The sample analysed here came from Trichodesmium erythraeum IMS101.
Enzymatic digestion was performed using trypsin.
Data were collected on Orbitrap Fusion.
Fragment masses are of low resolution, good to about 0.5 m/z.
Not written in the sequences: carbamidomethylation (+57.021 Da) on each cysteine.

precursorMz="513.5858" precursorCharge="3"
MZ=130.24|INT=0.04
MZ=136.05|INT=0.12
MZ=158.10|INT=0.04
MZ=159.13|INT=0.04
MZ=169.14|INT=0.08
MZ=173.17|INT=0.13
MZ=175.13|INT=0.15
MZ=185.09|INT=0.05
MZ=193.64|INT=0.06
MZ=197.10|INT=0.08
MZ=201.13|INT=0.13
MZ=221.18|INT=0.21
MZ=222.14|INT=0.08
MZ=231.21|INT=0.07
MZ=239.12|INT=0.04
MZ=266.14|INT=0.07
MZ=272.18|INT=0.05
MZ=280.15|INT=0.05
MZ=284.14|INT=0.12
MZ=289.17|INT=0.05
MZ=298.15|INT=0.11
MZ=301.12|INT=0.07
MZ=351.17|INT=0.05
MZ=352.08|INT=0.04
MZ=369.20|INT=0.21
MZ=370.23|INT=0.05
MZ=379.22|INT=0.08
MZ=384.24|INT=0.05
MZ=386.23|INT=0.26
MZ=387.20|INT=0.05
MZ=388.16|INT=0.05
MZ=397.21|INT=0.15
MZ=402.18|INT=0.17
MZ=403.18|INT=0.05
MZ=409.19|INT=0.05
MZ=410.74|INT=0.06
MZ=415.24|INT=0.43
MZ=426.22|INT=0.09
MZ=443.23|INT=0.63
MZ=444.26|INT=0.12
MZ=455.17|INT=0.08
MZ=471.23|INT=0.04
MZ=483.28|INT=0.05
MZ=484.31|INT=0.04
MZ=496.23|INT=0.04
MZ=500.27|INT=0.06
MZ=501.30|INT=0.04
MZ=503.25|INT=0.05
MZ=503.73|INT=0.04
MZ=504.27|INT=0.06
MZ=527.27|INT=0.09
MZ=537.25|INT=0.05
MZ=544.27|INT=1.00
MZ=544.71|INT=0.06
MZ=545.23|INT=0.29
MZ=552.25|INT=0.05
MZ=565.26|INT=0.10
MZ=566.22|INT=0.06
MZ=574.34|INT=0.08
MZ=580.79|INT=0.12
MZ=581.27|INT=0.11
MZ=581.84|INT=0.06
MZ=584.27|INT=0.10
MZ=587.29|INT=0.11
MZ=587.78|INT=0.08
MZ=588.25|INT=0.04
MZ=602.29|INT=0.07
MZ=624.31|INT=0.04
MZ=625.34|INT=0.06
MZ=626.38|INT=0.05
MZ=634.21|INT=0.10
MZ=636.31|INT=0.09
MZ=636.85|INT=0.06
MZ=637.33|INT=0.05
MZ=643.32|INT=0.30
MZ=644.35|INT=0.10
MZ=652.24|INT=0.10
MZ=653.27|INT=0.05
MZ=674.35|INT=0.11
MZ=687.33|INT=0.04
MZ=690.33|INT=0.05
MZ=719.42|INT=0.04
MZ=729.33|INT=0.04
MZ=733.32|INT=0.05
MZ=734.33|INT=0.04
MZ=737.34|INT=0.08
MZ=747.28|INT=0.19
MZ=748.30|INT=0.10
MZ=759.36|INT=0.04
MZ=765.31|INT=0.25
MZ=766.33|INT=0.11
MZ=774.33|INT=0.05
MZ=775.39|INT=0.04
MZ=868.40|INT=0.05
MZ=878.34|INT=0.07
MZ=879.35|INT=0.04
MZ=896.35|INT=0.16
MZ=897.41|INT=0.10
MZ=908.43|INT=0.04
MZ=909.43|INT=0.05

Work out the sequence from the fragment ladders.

A precursor at m/z 513.5858 with charge 3+ means a neutral mass of 1537.736 Da.

y fragments, read from the C-terminus, starting with one water and one proton (19.018):
y1 175.13: +156.11 = R
y2 289.17: +114.04 = N
y3 386.23: +97.06 = P
y4 443.23: +57.00 = G
y5 544.27: +101.04 = T
y6 643.32: +99.05 = V
y7 774.33: +131.01 = M
Step from the last y ion to MH+: 764.41 = an unassigned stretch

Reading the b ions from the N-terminus, with a proton (1.007) as the start:
b? 402.18: +401.17 = an unassigned stretch
b? 565.26: +163.08 = Y
b? 652.24: +86.98 = S
b? 765.31: +113.07 = L/I
b? 896.35: +131.04 = M

Combined: [401.17 Da]YSLMVTGPNR. These steps give only the mass of each gap. Mass does not tell L from I, so L stands for either.

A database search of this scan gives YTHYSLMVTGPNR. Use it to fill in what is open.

401.17 Da is YTH, whose residues add up to 401.170.
Total: 1537.735 Da calculated, 1537.736 Da from the precursor.

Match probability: 98%
Peak labels: 136.05 [Y immonium]; 158.10 [y1-NH3]; 175.13 [y1]; 289.17 [y2]; 369.20 [y3-NH3]; 370.23 [y3-NH3 isotope]; 386.23 [y3]; 387.20 [y3 isotope]; 402.18 [b3]; 403.18 [b3 isotope]; 426.22 [y4-NH3]; 443.23 [y4]; 527.27 [y5-NH3]; 544.27 [y5]; 565.26 [b4]; 634.21 [b5-H2O]; 643.32 [y6]; 644.35 [y6 isotope]; 652.24 [b5]; 653.27 [b5 isotope]; 765.31 [b6]; 766.33 [b6 isotope]; 774.33 [y7]; 896.35 [b7]; 897.41 [b7 isotope]